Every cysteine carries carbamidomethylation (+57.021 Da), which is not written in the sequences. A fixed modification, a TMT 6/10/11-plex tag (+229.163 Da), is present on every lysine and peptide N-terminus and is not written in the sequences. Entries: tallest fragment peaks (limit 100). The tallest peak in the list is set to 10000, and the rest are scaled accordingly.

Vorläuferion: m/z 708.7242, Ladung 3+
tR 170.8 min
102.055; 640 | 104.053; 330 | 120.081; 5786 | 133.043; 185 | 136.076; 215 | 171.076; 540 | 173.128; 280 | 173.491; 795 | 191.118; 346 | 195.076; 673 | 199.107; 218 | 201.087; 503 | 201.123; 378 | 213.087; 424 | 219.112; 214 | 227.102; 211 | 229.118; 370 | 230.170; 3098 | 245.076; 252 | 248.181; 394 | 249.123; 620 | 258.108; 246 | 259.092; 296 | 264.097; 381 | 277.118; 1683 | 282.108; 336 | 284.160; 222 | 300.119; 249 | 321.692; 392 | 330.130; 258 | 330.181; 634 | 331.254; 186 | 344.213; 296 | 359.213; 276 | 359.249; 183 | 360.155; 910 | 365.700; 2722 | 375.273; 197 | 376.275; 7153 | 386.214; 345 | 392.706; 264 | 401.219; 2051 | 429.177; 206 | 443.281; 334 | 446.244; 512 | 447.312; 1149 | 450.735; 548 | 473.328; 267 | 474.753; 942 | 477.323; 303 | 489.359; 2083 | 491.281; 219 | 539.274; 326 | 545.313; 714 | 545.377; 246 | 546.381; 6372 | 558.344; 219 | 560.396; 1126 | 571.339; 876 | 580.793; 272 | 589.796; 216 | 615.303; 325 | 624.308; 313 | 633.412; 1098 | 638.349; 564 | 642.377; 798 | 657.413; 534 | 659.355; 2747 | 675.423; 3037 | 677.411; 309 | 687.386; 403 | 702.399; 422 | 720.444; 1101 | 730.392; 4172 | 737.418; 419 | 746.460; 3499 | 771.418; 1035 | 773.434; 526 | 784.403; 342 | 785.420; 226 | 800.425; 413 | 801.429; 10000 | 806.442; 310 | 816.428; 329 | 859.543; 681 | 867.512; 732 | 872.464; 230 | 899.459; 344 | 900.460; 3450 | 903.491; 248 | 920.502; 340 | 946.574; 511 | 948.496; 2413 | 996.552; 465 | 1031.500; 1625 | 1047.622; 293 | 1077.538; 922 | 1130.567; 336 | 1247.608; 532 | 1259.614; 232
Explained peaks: y1 at 376.275; y2 at 489.359; y3 at 546.381; y4 at 675.423; y5 at 746.460; y6 at 859.543; y7 at 946.574; y8 at 1047.622; b1 at 359.213; b2 at 446.244; b3 at 545.313; b4 at 659.355; b5 at 730.392; b6 at 801.429; b7 at 948.496; b8 at 1077.538; y1-NH3 at 359.249; y4-H2O at 657.413; b6-NH3 at 784.403; b10-H2O at 1247.608; a5 at 702.399; a6 at 773.434; a7 at 920.502; int. SL-CO at 173.128; int. AF-CO at 191.118; int. AE at 201.087; int. SL at 201.123; int. AF at 219.112; int. FE-CO at 249.123; int. AEG at 258.108; int. FE at 277.118; imm E at 102.055; imm F at 120.081; cleaved tag at 230.170
Ranking:
1) ESVNAAFETSLAEGLK | secure, 99%
Molecular formula: C88[13C]8H156N20[15N]2O31
Error: -0.4 ppm
Explained intensity: 63%
Cleavages seen: 15 of 15
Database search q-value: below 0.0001
Neutral mass: 2123.151 Da

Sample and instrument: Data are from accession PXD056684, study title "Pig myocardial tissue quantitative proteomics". The sample material stems from Sus scrofa domesticus. Experimental condition: strain: Large White; material: myocardial tissue. Enzymatic digestion was performed using trypsin. MS2 spectra: HCD, acquired on Orbitrap Fusion.